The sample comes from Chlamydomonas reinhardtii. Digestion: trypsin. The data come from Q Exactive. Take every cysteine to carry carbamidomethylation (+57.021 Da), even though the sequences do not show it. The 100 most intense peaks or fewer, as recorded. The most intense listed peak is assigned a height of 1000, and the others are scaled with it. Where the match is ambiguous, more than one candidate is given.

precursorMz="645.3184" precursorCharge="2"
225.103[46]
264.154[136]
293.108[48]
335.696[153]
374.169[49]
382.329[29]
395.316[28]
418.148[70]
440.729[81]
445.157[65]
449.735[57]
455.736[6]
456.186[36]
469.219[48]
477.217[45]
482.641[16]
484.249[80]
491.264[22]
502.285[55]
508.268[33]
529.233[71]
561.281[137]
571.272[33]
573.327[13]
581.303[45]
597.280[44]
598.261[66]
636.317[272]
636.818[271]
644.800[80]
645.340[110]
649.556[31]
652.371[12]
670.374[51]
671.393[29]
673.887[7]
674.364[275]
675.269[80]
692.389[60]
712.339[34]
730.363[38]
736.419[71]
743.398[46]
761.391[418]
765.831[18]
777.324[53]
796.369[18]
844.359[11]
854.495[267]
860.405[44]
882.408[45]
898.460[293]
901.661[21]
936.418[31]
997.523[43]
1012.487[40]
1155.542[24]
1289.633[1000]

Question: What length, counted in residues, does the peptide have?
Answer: 11 residues in total.

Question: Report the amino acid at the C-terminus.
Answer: Arginine (R).

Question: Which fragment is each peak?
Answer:
561.28  y5
674.36  y6
761.39  y7
898.46  y8
449.74  y8^2
997.52  y9
293.11  b2
529.23  b4
860.41  b7
743.40  y7-H2O
440.73  y8-H2O^2
374.17  b3-H2O
598.26  b5-H2O
636.32  precursor-H2O^2
1289.63  precursor
469.22  int HSIM
636.82  precursor-H2O^2 iso1

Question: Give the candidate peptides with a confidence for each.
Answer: EYVHSIMAPSR, firm

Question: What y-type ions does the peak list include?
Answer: y5, y6, y7, y8 and y9.

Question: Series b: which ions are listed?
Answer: b2, b4 and b7.